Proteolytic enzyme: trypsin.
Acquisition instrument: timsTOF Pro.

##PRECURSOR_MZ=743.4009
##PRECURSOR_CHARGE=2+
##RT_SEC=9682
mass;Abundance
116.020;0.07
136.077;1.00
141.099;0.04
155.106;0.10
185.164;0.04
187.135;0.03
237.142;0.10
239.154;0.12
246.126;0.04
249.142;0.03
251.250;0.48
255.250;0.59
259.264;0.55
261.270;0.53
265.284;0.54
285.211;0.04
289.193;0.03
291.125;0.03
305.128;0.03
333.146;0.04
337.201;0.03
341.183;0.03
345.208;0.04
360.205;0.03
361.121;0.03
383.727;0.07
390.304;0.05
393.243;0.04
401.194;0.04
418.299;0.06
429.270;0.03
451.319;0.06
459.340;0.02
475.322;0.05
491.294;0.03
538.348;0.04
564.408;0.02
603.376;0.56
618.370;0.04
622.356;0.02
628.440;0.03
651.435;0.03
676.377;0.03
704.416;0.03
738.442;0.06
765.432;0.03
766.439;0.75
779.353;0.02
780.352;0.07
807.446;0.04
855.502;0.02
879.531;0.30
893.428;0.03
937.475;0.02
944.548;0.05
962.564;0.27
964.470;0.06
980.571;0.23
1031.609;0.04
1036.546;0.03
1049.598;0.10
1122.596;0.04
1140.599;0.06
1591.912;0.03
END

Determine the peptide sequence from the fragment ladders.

The precursor is at m/z 743.4009, its charge is 2+, and its neutral mass is 1484.787 Da.

b ladder, read from the N-terminal end, beginning with a proton (1.007):
b1 418.299: +417.292 = L/I with the terminal +304.21
b2 475.322: +57.023 = G
b3 603.376: +128.054 = Q
b4 766.439: +163.063 = Y
b5 879.531: +113.092 = L/I
b6 980.571: +101.040 = T
b7 1140.599: +160.028 = C(+57.02)
The whole peptide (MH+ - H2O) lies 327.18 above the last b ion, matching unidentified residues

From these steps alone: [+304.2071]-LGQYLTC[+57.0215][gap 327.18]. Read L as L or I.

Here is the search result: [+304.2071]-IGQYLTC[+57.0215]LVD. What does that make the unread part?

The gap of 327.18 is LVD, calculated 327.179.
Calculated mass 1484.787 Da; observed 1484.787 Da.

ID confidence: 99%
Assigned peaks: 418.299 = b1; 475.322 = b2; 603.376 = b3; 766.439 = b4; 879.531 = b5; 980.571 = b6; 1140.599 = b7; 962.564 = b6-H2O; 1122.596 = b7-H2O; 390.304 = a1; 738.442 = a4; 136.077 = immonium Y